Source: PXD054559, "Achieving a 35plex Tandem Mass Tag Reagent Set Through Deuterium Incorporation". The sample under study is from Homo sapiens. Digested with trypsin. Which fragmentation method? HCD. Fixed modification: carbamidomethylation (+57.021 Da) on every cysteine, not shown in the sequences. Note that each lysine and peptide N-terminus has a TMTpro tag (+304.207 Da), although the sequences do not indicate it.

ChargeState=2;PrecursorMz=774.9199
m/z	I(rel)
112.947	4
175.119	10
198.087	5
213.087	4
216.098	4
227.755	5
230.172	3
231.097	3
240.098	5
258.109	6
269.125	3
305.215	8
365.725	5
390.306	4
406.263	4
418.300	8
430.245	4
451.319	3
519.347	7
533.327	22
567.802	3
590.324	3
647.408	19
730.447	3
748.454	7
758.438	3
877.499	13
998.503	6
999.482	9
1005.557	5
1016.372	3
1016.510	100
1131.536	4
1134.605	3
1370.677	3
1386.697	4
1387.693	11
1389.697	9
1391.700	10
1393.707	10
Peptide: IDPQSNSSQLR
How sure: very strong
Modified residues: only the fixed ones | Theoretical neutral mass: 1547.8228 Da | Intensity explained: 55% | Protein's organism: Homo sapiens | Precursor neutral mass: 1547.825 Da
Ions assigned: 175.12: y1; 198.09: internal-QS-H2O; 213.09: internal-DP; 216.10: internal-QS; 305.22: whole tag; 390.31: a1; 418.30: b1; 533.33: b2; 590.32: y5; 758.44: b4; 998.50: y9-H2O; 999.48: y9-NH3; 1016.51: y9; 1131.54: y10